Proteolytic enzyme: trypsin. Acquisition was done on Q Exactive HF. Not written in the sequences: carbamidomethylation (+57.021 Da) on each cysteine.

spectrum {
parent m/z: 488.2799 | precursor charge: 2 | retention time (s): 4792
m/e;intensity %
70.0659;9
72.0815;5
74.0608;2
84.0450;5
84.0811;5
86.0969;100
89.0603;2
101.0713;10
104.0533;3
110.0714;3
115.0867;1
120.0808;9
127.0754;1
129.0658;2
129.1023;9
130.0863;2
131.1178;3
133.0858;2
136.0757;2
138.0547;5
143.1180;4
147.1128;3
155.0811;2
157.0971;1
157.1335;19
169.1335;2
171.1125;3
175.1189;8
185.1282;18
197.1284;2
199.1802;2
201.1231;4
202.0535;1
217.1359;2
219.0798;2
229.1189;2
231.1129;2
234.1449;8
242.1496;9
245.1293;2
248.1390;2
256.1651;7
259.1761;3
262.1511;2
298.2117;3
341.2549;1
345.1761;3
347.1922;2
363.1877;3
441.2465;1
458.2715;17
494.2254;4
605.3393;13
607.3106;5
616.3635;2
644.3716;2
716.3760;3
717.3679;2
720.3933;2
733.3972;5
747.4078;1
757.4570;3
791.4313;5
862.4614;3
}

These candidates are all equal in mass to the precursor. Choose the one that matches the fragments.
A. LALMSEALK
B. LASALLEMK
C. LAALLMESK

LAALLMESK, choice C. Matching the b and y ions to the spectrum gives 6 for A, 4 for B and 10 for C.

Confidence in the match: 99%
Annotated peaks: 86.0969: imm. L/I; 157.1335: a2+; 185.1282: b2+; 129.1023: y1-H2O+; 234.1449: y2+; 256.1651: b3+; 791.4313: y7+; 607.3106: y5+; 84.0811: imm. K-NH3; 84.0450: imm. E-H2O; 494.2254: y4+; 104.0533: imm. M; 147.1128: y1+; 345.1761: y3-H2O+; 298.2117: int(ALL); 862.4614: y8+; 363.1877: y3+; 245.1293: int(LM); 720.3933: y6+; 130.0863: y1-NH3+; 217.1359: int(LM-CO)
Probable co-eluting peptide: AGLQFPVSR, 2+, precursor 487.77. Ions: 129.0658: b2+; 175.1189: y1+; 242.1496: b3+; 262.1511: y2+; 458.2715: y4+; 605.3393: y5+; 733.3972: y6+